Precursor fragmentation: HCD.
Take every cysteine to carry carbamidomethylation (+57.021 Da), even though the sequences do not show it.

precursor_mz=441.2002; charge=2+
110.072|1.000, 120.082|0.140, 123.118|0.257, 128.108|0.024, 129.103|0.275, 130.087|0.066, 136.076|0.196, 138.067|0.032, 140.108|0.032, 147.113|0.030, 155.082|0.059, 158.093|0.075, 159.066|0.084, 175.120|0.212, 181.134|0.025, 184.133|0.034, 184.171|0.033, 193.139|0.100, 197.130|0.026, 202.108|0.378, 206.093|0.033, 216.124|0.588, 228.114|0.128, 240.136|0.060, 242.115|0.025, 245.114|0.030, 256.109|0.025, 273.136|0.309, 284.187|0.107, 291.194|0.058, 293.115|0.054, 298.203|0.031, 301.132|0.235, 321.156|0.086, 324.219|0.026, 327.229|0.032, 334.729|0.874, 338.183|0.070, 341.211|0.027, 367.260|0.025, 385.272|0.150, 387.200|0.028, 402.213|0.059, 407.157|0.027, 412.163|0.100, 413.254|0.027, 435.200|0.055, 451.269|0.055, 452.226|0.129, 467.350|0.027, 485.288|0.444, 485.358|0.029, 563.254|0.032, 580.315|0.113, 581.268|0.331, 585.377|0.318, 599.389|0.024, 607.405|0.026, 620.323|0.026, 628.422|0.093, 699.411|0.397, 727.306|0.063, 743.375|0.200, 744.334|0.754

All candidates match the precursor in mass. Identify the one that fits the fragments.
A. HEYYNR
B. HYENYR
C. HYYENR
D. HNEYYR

It's B: HYENYR.

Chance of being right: 99%
Explained peaks: 110.072 imm H, 136.076 imm Y, 158.093 y1-NH3, 175.120 y1, 273.136 a2, 301.132 b2, 321.156 y2-NH3, 338.183 y2, 407.157 int YEN, 412.163 b3-H2O, 435.200 y3-NH3, 452.226 y3, 563.254 y4-H2O, 581.268 y4, 727.306 y5-NH3, 744.334 y5